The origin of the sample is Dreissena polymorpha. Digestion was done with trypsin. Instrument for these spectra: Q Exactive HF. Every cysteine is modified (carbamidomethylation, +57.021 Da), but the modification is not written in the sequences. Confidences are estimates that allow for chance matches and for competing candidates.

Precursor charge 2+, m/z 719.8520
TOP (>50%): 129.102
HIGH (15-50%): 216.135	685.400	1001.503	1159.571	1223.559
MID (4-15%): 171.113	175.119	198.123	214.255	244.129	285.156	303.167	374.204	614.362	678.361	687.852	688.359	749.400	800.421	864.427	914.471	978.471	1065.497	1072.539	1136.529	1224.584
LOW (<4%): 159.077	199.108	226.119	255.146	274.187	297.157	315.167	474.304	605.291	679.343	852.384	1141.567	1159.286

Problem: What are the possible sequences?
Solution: SKSASNDAGM(ox)SIVR
Conf.: secure, 99%

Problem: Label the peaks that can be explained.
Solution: 175.119 = y1, 198.123 = b2-H2O, 199.108 = b2-NH3, 216.135 = b2, 274.187 = y2, 285.156 = b3-H2O, 303.167 = b3, 374.204 = b4, 474.304 = y4, 614.362 = y6-CH4SO, 678.361 = y6, 685.400 = y7-CH4SO, 687.852 = p-CH4SO++, 688.359 = p-CH4SO++ 13C, 749.400 = y7, 864.427 = y8, 914.471 = y9-CH4SO, 978.471 = y9, 1001.503 = y10-CH4SO, 1065.497 = y10, 1072.539 = y11-CH4SO, 1136.529 = y11, 1159.571 = y12-CH4SO

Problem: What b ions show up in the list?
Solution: b2, b3 and b4.

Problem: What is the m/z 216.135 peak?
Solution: m/z 216.135 is labelled b2, which refers to the first 2 residues (SK), charge 1+.

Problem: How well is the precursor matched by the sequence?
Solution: Against the calculated m/z of 719.8514, the error is +0.9 ppm.

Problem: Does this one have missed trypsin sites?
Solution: missed=1; after K2.